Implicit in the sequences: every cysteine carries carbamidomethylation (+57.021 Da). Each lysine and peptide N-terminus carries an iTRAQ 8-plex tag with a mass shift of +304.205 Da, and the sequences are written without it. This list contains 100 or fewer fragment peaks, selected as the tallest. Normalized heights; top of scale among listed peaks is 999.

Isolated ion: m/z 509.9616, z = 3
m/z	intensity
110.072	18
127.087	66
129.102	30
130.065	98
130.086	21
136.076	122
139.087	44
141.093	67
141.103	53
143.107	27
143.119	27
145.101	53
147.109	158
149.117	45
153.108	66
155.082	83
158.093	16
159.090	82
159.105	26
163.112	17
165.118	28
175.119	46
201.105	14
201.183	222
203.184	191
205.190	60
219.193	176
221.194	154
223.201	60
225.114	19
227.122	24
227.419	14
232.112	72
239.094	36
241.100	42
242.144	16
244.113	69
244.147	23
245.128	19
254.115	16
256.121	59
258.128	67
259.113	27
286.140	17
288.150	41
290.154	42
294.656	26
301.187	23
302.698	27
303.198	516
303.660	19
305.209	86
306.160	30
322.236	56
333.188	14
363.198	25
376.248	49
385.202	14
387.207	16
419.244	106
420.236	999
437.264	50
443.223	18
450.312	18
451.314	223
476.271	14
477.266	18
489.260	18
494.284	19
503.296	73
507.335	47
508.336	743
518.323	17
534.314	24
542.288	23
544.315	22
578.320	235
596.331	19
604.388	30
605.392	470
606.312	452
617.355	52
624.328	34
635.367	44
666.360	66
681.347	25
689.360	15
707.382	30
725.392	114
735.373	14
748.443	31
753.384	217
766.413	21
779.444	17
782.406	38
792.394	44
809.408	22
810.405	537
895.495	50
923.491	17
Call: DWFGLPGK
Probability: 99%
Modified residues: only the fixed ones | Molecular formula: C59[13C]14H110N16[15N]2O17 | Monoisotopic mass: 1526.8707 Da | Matched intensity: 58% | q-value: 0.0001 | Neutral mass: 1526.863 Da | Order not shown by the fragments: none
Peaks accounted for:
- 127.09: int(PG-CO)
- 155.08: int(PG)
- 159.09: Imm-W
- 303.20: y3++
- 305.21: whole tag
- 420.24: b1
- 451.31: y1
- 508.34: y2
- 578.32: a2
- 605.39: y3
- 606.31: b2
- 725.39: a3
- 735.37: b3-H2O
- 753.38: b3
- 782.41: a4
- 792.39: b4-H2O
- 810.41: b4
- 895.50: a5
- 923.49: b5

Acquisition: Biological source: Capra hircus. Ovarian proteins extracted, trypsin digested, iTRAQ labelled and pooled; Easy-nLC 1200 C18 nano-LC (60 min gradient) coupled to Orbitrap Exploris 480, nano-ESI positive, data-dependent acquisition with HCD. Experimental condition: strain: Anhui white goat; material: ovary; itraq mix: prepubertal and pubertal ovaries. The proteins were cleaved with trypsin.